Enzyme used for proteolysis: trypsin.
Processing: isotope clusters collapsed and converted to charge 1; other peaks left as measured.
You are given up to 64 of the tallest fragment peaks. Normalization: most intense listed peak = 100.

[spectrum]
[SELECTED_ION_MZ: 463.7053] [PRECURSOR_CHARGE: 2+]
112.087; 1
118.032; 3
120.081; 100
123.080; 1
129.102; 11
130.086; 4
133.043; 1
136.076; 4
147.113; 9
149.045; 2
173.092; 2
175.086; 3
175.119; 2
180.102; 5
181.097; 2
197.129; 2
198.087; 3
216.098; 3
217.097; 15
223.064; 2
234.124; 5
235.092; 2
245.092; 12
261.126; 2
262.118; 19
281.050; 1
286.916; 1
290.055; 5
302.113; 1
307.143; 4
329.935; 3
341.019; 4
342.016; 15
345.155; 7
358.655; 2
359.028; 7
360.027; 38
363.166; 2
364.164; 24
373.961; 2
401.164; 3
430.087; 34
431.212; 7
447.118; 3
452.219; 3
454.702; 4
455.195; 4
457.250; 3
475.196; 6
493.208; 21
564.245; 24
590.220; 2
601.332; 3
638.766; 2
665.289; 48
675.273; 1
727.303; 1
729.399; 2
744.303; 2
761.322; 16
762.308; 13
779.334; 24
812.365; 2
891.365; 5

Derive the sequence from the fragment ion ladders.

Since the precursor at m/z 463.7053 has charge 2+, its neutral mass is 925.396 Da.

y ladder as read from the C-terminus, with water plus a proton (19.018) as the base:
y1 147.113: +128.095 = K
y2 307.143: +160.030 = C(+57.02)
y3 364.164: +57.021 = G
y4 493.208: +129.044 = E
y5 564.245: +71.037 = A
y6 665.289: +101.044 = T
y7 779.334: +114.045 = N
Step from the final y ion to the whole peptide (MH+): 147.07 = F

b-ion series, N-terminus onward, starting at 1.007 (a proton):
b2 262.118: +261.111 = a mass that would fit F + N
b3 363.166: +101.048 = T

The sequence assigned to this spectrum is FNTAEGC[Carbamidomethyl]K, and its computed mass is 925.396 Da.

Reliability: 99%
Fragment matches: F immonium at 120.081 | y1-H2O at 129.102 | y1-NH3 at 130.086 | C(cam) immonium at 133.043 | y1 at 147.113 | int(TA) at 173.092 | int(NT-H2O) at 198.087 | int(NT) at 216.098 | a2 at 234.124 | b2-NH3 at 245.092 | b2 at 262.118 | y2 at 307.143 | b3-H2O at 345.155 | b3 at 363.166 | y3 at 364.164 | prec-H2O++ at 454.702 | prec-NH3++ at 455.195 | y4-H2O at 475.196 | y4 at 493.208 | y5 at 564.245 | y6 at 665.289 | y7-H2O at 761.322 | y7-NH3 at 762.308 | y7 at 779.334